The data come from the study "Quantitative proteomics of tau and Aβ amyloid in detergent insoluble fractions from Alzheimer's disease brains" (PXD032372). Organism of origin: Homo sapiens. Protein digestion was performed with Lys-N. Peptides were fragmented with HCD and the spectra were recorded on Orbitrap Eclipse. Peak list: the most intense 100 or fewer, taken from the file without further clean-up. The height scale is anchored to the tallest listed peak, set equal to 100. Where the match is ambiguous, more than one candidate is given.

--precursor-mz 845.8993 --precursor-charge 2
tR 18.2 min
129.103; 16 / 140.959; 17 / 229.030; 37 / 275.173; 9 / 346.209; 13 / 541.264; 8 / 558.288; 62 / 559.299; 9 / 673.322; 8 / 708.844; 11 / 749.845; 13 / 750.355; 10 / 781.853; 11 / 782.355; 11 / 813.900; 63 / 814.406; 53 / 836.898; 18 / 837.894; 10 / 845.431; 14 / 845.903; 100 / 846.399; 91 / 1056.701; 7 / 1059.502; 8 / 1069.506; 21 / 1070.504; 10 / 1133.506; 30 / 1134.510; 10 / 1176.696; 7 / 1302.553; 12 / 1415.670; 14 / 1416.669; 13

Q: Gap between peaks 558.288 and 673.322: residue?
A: A residue mass of 115.027, that of aspartate (D), matches the observed gap of 115.034.

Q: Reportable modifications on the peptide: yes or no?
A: Yes. To be listed: oxidation on M2.

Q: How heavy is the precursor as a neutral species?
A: 1689.784 Da. Working: subtract the proton mass 1.00728 from the m/z, then multiply by 2.

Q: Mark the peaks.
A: [(275.173, "y2+ +QK"), (346.209, "y3+ +A"), (558.288, "y5+ +PD"), (673.322, "y6+ +D"), (1059.502, "y9+ +EEK"), (1415.670, "y13+"), (781.853, "y14++ +M[+15.9949]"), (1133.506, "b10+"), (129.103, "y1-H2O+"), (541.264, "y5-NH3+"), (813.900, "precursor-CH4SO++"), (836.898, "precursor-H2O++"), (845.903, "precursor++"), (782.355, "y14++ isotope"), (814.406, "precursor-CH4SO++ isotope"), (846.399, "precursor++ isotope"), (1134.510, "b10+ isotope"), (1416.669, "y13+ isotope")]

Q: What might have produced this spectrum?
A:
1. KM[+15.9949]LGGEEEKDPDAQK (99%)

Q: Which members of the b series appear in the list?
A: b10.

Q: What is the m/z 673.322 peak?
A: That's y6+ at m/z 673.322, in other words the last 6 residues (DPDAQK), charge 1+.

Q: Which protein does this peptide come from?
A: Complexin-2 (CPLX2, Q6PUV4), residues 18 to 32.

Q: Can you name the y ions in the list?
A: y2, y3, y5, y6, y9, y13 and y14.